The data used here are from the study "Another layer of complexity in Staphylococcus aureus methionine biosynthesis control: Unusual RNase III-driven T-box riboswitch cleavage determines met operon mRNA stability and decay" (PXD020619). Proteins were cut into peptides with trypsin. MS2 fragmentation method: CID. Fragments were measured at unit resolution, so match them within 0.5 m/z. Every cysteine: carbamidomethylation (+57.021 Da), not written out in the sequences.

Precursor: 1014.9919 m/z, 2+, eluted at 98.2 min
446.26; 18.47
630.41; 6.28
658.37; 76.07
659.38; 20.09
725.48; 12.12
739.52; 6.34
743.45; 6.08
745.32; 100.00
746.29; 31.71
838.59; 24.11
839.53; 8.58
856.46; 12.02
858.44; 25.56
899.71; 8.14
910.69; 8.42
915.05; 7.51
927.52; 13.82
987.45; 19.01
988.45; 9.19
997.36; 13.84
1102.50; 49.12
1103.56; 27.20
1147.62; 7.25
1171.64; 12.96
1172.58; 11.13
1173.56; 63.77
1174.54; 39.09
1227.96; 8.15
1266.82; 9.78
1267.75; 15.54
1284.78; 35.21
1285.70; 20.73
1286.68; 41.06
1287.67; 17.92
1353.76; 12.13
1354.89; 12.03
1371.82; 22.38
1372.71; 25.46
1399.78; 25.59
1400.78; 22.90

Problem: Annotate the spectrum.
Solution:
446.26 y3
630.41 b6
658.37 y5
659.38 y5 13C
725.48 b7-18
743.45 b7
745.32 y6
746.29 y6 13C
838.59 b8-18
856.46 b8
858.44 y7
927.52 b9
987.45 y8
988.45 y8 13C
1102.50 y9
1103.56 y9 13C
1171.64 b11
1172.58 b11 13C
1173.56 y10
1174.54 y10 13C
1267.75 b12-17
1284.78 b12
1285.70 b12 13C
1286.68 y11
1287.67 y11 13C
1353.76 b13-18
1354.89 b13-18 13C
1371.82 b13
1399.78 y12
1400.78 y12 13C

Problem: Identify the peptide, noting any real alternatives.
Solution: TETGQILLADEISPDTCR[+10.0083] [confident]

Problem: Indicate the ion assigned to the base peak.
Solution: m/z 745.32 = y6; the last 6 residues (SPDTCR), charge 1+.

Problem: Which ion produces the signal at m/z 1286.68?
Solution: m/z 1286.68 is assigned as y11, that is, the last 11 residues (LADEISPDTCR), charge 1+.

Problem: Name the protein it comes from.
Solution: Phosphoribosylaminoimidazole-succinocarboxamide synthase (purC, A6QFS5), residues 180 to 197.

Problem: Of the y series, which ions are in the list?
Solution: y3, y5, y6, y7, y8, y9, y10, y11 and y12.